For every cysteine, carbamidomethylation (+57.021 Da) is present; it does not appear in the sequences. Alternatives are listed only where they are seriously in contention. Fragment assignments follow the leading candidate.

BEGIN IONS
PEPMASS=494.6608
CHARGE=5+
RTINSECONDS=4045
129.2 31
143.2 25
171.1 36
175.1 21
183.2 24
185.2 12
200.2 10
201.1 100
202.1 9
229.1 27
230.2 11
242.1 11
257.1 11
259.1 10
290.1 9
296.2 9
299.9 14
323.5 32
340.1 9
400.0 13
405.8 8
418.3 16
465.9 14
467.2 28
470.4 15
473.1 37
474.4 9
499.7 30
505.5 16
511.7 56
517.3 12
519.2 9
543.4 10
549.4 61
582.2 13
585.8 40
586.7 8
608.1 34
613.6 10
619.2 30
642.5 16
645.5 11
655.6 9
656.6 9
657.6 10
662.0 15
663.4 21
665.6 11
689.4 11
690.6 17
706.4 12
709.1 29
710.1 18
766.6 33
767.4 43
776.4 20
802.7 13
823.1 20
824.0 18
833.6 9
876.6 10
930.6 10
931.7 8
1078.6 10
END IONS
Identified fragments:
175.1  y(1)
290.1  y(2)
418.3  y(3)
517.3  y(4)
645.5  y(5)
323.5  y(5)^2
930.6  y(8)
465.9  y(8)^2
608.1  y(10)^2
665.6  y(11)^2
709.1  y(12)^2
473.1  y(12)^3
766.6  y(13)^2
511.7  y(13)^3
823.1  y(14)^2
549.4  y(14)^3
582.2  y(15)^3
229.1  b(2)
470.4  b(5)
201.1  a(2)
Top hit: DLLGAQQVLDSDHFGLDKVKDR - secure, 99%
Precursor error: +0.7 ppm
Backbone bonds with an ion: 14 of 21
Observed mass: 2468.268 Da
Order not fixed by the main ion series: D1-L2, L3-A5, H13-F14, G15-D17

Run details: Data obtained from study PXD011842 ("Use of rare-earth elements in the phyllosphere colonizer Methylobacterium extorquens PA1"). organism=Methylorubrum extorquens PA1. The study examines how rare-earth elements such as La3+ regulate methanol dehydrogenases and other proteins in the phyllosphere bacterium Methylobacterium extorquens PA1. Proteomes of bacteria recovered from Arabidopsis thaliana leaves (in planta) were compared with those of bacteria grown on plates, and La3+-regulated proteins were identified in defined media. Conditions of this sample: strain: PA1; material: bacterial cells. The peptides come from proteins digested with trypsin. Instrument = Orbitrap Fusion; fragmentation = HCD. Fragment masses are of low resolution, good to about 0.5 m/z.